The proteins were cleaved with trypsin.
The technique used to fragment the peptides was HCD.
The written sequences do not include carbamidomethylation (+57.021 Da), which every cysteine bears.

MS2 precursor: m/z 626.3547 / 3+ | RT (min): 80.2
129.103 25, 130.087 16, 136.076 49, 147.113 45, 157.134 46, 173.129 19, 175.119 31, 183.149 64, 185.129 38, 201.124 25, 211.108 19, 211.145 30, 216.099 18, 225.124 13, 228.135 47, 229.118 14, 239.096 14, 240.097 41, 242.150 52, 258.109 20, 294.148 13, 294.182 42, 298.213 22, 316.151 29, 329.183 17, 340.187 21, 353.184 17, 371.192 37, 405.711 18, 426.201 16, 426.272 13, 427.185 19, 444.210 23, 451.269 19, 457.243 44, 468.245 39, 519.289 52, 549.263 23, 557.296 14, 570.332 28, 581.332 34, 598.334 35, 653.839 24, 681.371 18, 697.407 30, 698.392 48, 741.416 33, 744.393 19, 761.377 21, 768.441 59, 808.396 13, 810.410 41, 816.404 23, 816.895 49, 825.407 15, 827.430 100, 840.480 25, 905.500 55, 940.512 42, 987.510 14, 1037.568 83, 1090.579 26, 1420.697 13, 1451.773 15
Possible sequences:
  ALLQSLDVPIEQLYFK, probability 99%
Modifications: none; Molecular formula: C89H141N19O25; Theoretical neutral mass: 1876.0346 Da; Precursor mass error: +4.1 ppm; Intensity explained: 69%; Order not fixed by the main ion series: A1-L2, S5-D7
Fragment assignments:
129.103 25 (y1-H2O+), 130.087 16 (y1-NH3+), 136.076 49 (immonium Y), 147.113 45 (y1+), 157.134 46 (a2+), 173.129 19 (SL-CO internal), 175.119 31 (n/a), 183.149 64 (PI-CO internal), 185.129 38 (b2+), 201.124 25 (SL internal), 211.108 19 (n/a), 211.145 30 (PI internal), 216.099 18 (QS internal), 225.124 13 (n/a), 228.135 47 (n/a), 229.118 14 (LD internal), 239.096 14 (n/a), 240.097 41 (EQ-H2O internal), 242.150 52 (LQ internal), 258.109 20 (EQ internal), 294.148 13 (n/a), 294.182 42 (y2+), 298.213 22 (b3+), 316.151 29 (SLD internal), 329.183 17 (LQS internal), 340.187 21 (PIE internal), 353.184 17 (IEQ-H2O internal), 371.192 37 (IEQ internal), 405.711 18 (y6-NH3++), 426.201 16 (n/a), 426.272 13 (b4+), 427.185 19 (n/a), 444.210 23 (QSLD internal), 451.269 19 (n/a), 457.243 44 (y3+), 468.245 39 (PIEQ internal), 519.289 52 (y8++), 549.263 23 (n/a), 557.296 14 (n/a), 570.332 28 (y4+), 581.332 34 (PIEQL internal), 598.334 35 (n/a), 653.839 24 (n/a), 681.371 18 (y5-NH3+), 697.407 30 (n/a), 698.392 48 (y5+), 741.416 33 (b7+), 744.393 19 (PIEQLY internal), 761.377 21 (n/a), 768.441 59 (n/a), 808.396 13 (n/a), 810.410 41 (y6-NH3+), 816.404 23 (n/a), 816.895 49 (n/a), 825.407 15 (n/a), 827.430 100 (y6+), 840.480 25 (b8+), 905.500 55 (n/a), 940.512 42 (y7+), 987.510 14 (n/a), 1037.568 83 (y8+), 1090.579 26 (n/a), 1420.697 13 (n/a), 1451.773 15 (y12+)
Looks chimeric with: VQQTDSQNAHAVFYLR, charge 3, m/z 626.32; its peaks: y1+ 175.119, b2+ 228.135, y3+ 451.269, y4+ 598.334, y5+ 697.407, y6+ 768.441, y7+ 905.500, y9+ 1090.579, y12+ 1420.697